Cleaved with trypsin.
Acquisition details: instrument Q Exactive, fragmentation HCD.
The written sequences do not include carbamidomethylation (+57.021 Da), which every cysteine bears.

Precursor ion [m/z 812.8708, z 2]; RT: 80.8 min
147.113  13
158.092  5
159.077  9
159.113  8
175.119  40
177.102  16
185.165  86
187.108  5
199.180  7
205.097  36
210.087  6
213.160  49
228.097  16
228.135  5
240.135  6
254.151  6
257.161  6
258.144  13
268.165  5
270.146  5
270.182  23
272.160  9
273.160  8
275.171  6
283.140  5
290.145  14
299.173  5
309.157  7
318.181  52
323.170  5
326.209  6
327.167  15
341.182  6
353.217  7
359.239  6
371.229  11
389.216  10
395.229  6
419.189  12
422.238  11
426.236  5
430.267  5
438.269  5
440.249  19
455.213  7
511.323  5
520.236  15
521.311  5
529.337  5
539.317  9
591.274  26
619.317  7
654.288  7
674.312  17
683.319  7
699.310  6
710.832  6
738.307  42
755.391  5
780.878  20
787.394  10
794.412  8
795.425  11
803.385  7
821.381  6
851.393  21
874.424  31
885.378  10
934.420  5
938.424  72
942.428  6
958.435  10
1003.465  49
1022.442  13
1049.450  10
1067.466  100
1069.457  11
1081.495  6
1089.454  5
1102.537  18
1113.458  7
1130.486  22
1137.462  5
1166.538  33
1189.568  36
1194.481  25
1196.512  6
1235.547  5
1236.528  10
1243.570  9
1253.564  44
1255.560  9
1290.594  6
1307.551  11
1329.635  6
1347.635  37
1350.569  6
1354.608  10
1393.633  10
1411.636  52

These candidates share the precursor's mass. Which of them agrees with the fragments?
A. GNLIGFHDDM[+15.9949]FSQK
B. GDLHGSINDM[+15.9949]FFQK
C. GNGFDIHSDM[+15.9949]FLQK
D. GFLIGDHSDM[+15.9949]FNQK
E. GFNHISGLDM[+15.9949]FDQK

Option D. Compare the matched b and y ions: 3 for A, 5 for B, 3 for C, 17 for D and 6 for E.

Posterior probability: 90%
Fragment matches: 147.11 is y1, 275.17 is y2, 389.22 is y3, 683.32 is y5, 885.38 is y7, 1022.44 is y8, 1137.46 is y9, 1194.48 is y10, 1307.55 is y11, 654.29 is y11(2+), 710.83 is y12(2+), 205.10 is b2, 318.18 is b3, 942.43 is b9, 1089.45 is b10, 1236.53 is b11, 1350.57 is b12, 257.16 is y2-H2O, 258.14 is y2-NH3, 619.32 is y5-CH4SO, 821.38 is y7-CH4SO, 958.44 is y8-CH4SO, 1130.49 is y10-CH4SO, 1243.57 is y11-CH4SO, 177.10 is a2, 780.88 is p-CH4SO(2+)